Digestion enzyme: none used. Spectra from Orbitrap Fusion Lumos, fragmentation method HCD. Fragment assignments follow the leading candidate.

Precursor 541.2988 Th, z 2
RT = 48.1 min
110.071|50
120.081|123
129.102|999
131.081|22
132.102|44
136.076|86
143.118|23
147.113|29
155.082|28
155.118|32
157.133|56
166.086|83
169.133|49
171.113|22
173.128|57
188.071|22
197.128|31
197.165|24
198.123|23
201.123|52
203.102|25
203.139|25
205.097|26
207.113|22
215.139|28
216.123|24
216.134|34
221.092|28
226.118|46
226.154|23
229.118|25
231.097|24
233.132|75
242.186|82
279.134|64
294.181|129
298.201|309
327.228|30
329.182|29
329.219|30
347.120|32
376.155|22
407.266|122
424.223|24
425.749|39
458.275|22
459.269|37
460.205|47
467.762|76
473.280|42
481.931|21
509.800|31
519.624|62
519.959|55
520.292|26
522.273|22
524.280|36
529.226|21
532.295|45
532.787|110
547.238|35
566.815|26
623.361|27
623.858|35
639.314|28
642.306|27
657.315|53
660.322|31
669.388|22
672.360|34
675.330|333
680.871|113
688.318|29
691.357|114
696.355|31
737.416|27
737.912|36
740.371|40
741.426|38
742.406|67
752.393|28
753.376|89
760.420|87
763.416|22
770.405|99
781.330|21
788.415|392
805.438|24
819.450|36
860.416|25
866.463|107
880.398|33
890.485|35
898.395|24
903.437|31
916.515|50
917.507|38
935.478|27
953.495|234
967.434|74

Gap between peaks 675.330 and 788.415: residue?
The spacing of 113.085 matches leucine or isoleucine (L/I), whose residue mass is 113.084.

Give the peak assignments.
120.08 is imm F | 166.09 is y1 | 198.12 is b2-H2O | 216.13 is b2 | 294.18 is y2 | 329.22 is b3 | 347.12 is internal GSSD | 407.27 is y3 | 532.30 is parent-H2O++ | 532.79 is parent-NH3++ | 657.32 is b7-H2O | 675.33 is b7 | 696.36 is y6 | 753.38 is y7 | 760.42 is a8 | 770.41 is b8-H2O | 788.42 is b8 | 866.46 is y8 | 916.52 is b9 | 935.48 is y9-H2O | 953.50 is y9

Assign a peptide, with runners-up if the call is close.
KSLGSSDLKF
Certainty: 99%
Next best: none close